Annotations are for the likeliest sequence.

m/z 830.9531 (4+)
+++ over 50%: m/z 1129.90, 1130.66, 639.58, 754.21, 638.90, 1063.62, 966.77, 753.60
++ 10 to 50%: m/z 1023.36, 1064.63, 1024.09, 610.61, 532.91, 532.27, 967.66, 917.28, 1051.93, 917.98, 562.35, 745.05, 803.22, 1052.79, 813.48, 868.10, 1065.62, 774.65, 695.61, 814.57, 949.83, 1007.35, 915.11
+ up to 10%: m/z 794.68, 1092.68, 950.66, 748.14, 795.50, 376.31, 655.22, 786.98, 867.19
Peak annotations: {"y1 +K[TMT6plex]": 376.31, "y3 +AD": 562.35, "y8": 1063.62, "y9 2+ +R": 610.61, "y10 2+ +G": 638.90, "y11 2+ +L": 695.61, "y12 2+ +V": 745.05, "y13 2+ +V": 794.68, "y15 2+ +FY": 949.83, "y16 2+ +D": 1007.35, "b14 2+": 917.28, "b16 2+ +VL": 1023.36, "b17 2+ +G": 1051.93, "b18 2+ +R": 1129.90, "y14-H2O 2+": 867.19, "b15 2+ or y7": 966.77, "y8 isotope": 1064.63}
Putative peptide: [TMT6plex]-YDPSIGIYGLDFYVVLGRPGFSIADK[TMT6plex], 0.90
Modifications: a TMT 6/10/11-plex tag on the N-terminus and a TMT 6/10/11-plex tag on K26 | Formula: C152[13C]8H240N32[15N]2O42 | Monoisotopic mass: 3319.7898 Da | Precursor mass error: -2.0 ppm | Intensity explained: 48% | Bonds covered: 10 of 25 | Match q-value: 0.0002 | Order not fixed by the main ion series: Y1-L10, F12-Y13, P19-I23, A24-D25

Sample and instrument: Sample origin: Homo sapiens. Proteolysis: trypsin. The instrument in this experiment was Orbitrap Fusion Lumos; ions were fragmented by CID. Low-resolution MS/MS; allow 0.5 m/z on fragment masses.